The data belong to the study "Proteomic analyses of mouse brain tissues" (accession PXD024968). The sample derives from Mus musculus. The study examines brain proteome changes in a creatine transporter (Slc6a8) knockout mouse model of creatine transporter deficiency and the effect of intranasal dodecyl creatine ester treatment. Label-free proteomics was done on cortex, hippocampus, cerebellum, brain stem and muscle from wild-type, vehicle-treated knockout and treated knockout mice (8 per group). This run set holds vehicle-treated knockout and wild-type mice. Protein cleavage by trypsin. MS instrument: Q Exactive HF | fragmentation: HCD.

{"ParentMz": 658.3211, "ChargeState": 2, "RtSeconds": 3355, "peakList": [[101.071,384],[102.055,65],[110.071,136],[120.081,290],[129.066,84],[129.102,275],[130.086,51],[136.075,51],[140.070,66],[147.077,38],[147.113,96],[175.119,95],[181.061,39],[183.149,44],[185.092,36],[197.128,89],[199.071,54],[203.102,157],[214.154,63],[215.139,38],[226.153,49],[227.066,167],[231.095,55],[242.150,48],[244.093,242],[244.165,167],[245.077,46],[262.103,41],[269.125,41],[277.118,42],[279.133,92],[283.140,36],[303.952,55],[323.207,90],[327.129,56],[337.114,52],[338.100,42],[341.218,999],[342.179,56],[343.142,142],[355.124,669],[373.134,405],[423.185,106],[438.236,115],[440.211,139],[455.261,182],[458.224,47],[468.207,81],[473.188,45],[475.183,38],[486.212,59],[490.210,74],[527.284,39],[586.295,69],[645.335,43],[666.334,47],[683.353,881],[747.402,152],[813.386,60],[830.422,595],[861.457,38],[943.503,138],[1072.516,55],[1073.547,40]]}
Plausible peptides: {"EDQIFPMNPPK": 0.99}
Formula: C59H90N14O18S | Calculated monoisotopic mass: 1314.6278 Da | Precursor error: -0.1 ppm | Explained intensity: 73% | Protein: Myosin-2 (Myh2, G3UW82) | Residues: 74-84 | Species: Mus musculus | Order not shown by the fragments: E1-D2
Ion assignments: {"immonium Q": 101.071, "a1": 102.055, "immonium F": 120.081, "y1-H2O": 129.102, "y1-NH3": 130.086, "y1": 147.113, "int. QI-CO": 214.154, "y2-H2O": 226.153, "b2-H2O": 227.066, "int. QI": 242.150, "int. DQ": 244.093, "y2": 244.165, "b2": 245.077, "y3-H2O": 323.207, "y3": 341.218, "y6++": 342.179, "int. PMN": 343.142, "b3-H2O": 355.124, "b3": 373.134, "y4-NH3": 438.236, "y4": 455.261, "b4-H2O": 468.207, "int. FPMN": 490.210, "y5": 586.295, "y6": 683.353, "y7": 830.422, "y8": 943.503}